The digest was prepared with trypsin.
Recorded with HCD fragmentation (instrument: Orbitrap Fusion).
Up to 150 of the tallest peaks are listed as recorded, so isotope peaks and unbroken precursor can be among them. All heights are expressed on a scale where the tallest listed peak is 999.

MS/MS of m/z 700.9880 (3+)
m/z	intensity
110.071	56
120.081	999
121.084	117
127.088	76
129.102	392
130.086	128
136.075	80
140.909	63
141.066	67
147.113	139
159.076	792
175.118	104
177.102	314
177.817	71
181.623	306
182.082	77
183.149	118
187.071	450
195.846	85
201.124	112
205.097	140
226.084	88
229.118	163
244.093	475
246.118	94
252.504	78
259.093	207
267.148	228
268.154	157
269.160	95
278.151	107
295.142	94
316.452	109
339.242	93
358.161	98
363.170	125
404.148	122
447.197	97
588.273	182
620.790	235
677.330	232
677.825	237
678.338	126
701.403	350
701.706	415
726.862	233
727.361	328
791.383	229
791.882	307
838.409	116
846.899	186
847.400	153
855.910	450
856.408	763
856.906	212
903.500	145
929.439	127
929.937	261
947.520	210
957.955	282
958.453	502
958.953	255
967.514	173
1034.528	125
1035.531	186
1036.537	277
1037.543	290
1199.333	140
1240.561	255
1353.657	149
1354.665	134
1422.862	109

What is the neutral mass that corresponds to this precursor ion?
(m/z − 1.00728) × 3 = 2099.942 Da.

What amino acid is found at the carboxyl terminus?
Lysine, written K.

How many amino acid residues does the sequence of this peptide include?
Number of residues: 18.

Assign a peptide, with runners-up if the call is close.
DAGFEEVIAEDRTDQFMK, probability 0.99

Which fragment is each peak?
120.081 -> Imm-F; 159.076 -> a2; 856.408 -> y14^2 13C; 958.453 -> y16^2 13C; 244.093 -> b3; 855.910 -> y14^2; 187.071 -> b2; 129.102 -> y1-H2O; 727.361 -> y12^2 13C; 177.102 -> internal GF-CO; 791.882 -> y13^2 13C; 957.955 -> y16^2; 929.937 -> y15^2 13C; 958.953 -> y16^2 13C2; 1240.561 -> y10; 620.790 -> y10^2; 726.862 -> y12^2; 677.330 -> y11^2; 791.383 -> y13^2; 856.906 -> y14^2 13C2; 259.093 -> internal EE; 846.899 -> y14-H2O^2; 229.118 -> internal EV; 847.400 -> y14-H2O^2 13C; 1353.657 -> y11; 205.097 -> internal GF; 147.113 -> y1; 1354.665 -> y11 13C; 130.086 -> y1-NH3; 929.439 -> y15^2; 121.084 -> Imm-F 13C; 201.124 -> internal EV-CO; 278.151 -> y2; 358.161 -> internal EEV; 226.084 -> b3-H2O

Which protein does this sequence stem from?
Phosphoethanolamine N-methyltransferase 3 (NMT3, Q9C6B9), residues 419 to 436; number of other genes with the same peptide: 3.

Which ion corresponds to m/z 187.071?
The peak at m/z 187.071 is the ion b2, which here means the first 2 residues (DA), charge 1+.